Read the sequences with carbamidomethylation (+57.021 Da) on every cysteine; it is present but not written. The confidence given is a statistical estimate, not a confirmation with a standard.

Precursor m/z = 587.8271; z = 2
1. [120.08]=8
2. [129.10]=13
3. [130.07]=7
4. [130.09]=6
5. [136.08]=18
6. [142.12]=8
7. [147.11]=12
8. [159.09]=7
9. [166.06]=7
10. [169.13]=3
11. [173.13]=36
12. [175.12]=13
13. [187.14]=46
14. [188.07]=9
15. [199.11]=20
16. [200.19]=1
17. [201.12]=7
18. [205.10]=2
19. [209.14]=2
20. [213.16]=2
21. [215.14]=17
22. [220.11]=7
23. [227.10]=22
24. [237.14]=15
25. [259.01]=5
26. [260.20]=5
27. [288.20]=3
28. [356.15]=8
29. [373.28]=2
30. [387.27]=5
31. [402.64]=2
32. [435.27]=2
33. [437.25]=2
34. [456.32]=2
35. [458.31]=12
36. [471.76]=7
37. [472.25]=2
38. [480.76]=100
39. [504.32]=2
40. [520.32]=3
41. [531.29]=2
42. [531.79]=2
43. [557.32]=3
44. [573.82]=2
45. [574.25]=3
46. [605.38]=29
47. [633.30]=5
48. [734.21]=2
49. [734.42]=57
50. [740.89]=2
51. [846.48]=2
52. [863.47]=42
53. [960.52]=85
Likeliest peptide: LTPEEFAVLR
Reliability: 99%
Close rivals: none close
Elemental formula: C54H87N13O16 | Calculated mass: 1173.6394 Da | Backbone bonds with an ion: 9 of 9 | Measured neutral mass: 1173.640 Da | Order not shown by the fragments: none
What each peak is:
120.08 immonium F
175.12 y1
187.14 a2
199.11 internal TP
213.16 internal VL
215.14 b2
227.10 internal PE
288.20 y2
356.15 internal PEE
387.27 y3
458.31 y4
471.76 y8-18^2
472.25 y8-17^2
480.76 y8^2
531.29 y9^2
531.79 y9^2 M+1
574.25 internal PEEFA
605.38 y5
734.42 y6
863.47 y7
960.52 y8

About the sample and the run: The proteins underwent trypsin digestion. Run on Q Exactive, fragmented with HCD.